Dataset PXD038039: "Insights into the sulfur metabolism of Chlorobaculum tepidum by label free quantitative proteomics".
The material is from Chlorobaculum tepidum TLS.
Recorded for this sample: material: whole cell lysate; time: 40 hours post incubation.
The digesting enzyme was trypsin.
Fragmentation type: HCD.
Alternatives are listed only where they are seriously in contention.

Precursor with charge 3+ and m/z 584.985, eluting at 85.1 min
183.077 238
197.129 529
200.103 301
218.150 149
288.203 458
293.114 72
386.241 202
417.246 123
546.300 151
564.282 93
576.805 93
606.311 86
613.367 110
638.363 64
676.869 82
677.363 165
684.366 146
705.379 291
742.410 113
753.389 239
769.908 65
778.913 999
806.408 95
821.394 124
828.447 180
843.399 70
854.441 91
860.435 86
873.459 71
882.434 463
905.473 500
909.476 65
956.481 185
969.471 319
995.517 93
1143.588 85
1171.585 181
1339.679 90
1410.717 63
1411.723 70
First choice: PVFGSSLRPQPGGSPAAK
Estimated confidence: strong, 90%
Chemical formula: C78H125N23O23 | Share of listed intensity explained: 36% | Cleavages seen: 8 of 17 | Precursor neutral mass: 1751.933 Da
Matched peaks:
mz,ion
218.150,y2
386.241,y4
684.366,y8
909.476,y10
676.869,y14++
705.379,y15++
778.913,y16++
828.447,y17++
197.129,b2
769.908,y16-H2O++